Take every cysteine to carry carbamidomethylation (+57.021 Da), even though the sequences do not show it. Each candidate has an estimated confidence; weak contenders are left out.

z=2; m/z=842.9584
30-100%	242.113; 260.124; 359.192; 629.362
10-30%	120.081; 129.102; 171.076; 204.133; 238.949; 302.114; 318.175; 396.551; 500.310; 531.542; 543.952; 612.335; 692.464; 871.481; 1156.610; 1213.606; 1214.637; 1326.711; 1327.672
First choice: STAVLGGEVEIPTLNGK
How sure: 0.90
Modified residues: none | Matched intensity: 71% | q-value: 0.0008 | Peptide ends: one end was not made by the enzyme
Fragment assignments: 129.102 [y1-H2O] | 171.076 [b2-H2O] | 204.133 [y2] | 242.113 [b3-H2O] | 260.124 [b3] | 318.175 [y3] | 359.192 [b4] | 612.335 [y6-NH3] | 629.362 [y6] | 871.481 [y8] | 1156.610 [y11] | 1326.711 [y13]

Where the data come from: The digesting enzyme was trypsin. The fragmentation method was HCD, and the measurements were made on Q Exactive HF.